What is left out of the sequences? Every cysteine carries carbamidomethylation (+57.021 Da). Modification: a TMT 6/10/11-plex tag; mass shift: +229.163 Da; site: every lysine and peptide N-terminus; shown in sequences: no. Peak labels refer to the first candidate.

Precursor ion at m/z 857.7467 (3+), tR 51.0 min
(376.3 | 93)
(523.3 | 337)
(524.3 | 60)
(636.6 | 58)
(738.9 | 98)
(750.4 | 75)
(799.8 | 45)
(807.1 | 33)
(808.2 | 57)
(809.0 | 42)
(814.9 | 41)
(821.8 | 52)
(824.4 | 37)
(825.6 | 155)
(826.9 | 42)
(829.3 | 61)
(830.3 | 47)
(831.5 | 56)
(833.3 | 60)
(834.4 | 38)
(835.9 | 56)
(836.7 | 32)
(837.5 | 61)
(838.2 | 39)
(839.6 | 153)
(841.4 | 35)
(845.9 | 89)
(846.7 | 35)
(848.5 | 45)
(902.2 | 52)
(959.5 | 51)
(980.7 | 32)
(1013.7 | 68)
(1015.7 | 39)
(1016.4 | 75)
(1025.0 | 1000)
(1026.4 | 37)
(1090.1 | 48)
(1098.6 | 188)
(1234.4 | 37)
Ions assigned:
| m/z | ion |
|---|---|
| 376.3 | y1 +K |
| 523.3 | y2 +F |
| 636.6 | y3 +I |
| 750.4 | y4 +N |
| 980.7 | y6 +TE |
| 1234.4 | b8 |
| 738.9 | b10^2 +NQ |
| 1025.0 | b15^2 |
| 829.3 | b5-H2O |
| 1098.6 | b16^2 or y16-H2O^2 |
| 524.3 | y2 M+1 |
Rank 1: QM(ox)VNEEEENQDTENIFK
ID confidence: 90%
Mods: oxidation on M2
Formula: C102[13C]8H173N25[15N]2O41S
Theoretical neutral mass: 2570.2212 Da
Bond coverage: 7 of 16
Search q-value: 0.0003
Order taken from the database: Q1-E8, N9-Q10, T12-E13

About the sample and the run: The biological material was derived from Sus scrofa domesticus. Lung proteins extracted by boiling in SDS/NP-40 lysis buffer, BCA and in-gel quantitation, TMT 11-plex labelling, peptide fractionation, Orbitrap LC-MS with MS2, SPS-MS3 or RTS-MS3 acquisition. Sample details: material: lung tissue; tmt mix: control and hydrogen sulfide inhalation lung samples; fraction: fraction 4. Proteins were cut into peptides with trypsin. The measurements used Orbitrap Fusion Lumos as the mass spectrometer and CID for fragmentation. Expect fragment mass errors of up to 0.5 m/z.